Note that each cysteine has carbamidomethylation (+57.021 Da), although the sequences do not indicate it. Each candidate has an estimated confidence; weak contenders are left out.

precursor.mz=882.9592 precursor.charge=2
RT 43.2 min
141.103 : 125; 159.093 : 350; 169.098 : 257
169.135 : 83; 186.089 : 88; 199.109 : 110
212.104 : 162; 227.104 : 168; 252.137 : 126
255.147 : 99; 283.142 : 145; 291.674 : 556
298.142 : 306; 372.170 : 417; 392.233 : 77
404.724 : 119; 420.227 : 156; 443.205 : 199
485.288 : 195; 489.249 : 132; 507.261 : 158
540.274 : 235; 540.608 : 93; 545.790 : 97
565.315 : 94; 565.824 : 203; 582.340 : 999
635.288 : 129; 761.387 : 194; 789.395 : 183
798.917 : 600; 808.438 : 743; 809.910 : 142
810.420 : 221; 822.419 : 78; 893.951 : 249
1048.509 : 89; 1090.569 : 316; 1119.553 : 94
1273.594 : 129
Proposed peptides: {"PAPPGPASPGGAPEPPAAAR": 0.90}
PTMs: none | Molecular formula: C78H121N23O24 | Error: +4.7 ppm | Intensity explained: 55% | Bonds covered: 6 of 19 | Protein: Cadherin-related family member 5 (CDHR5, Q9HBB8) | Measured neutral mass: 1763.904 Da | Order not fixed by the main ion series: P1-A2, P3-G5, P6-S8, P9-A12, P13-E14, P16-R20
Assigned peaks: 141.103 a2, 169.098 b2, 186.089 internal GGA, 199.109 internal PE-28, 212.104 internal PGG, 227.104 internal PE, 252.137 internal PPG, 283.142 internal PGGA, 298.142 internal APE, 392.233 a5, 420.227 b5, 485.288 y5, 507.261 internal PPGPAS, 545.790 y12^2+, 565.315 y6-17, 582.340 y6, 798.917 y18^2+, 808.438 y8, 1090.569 y12

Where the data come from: Species sampled: Homo sapiens. Peptide fragmentation: HCD.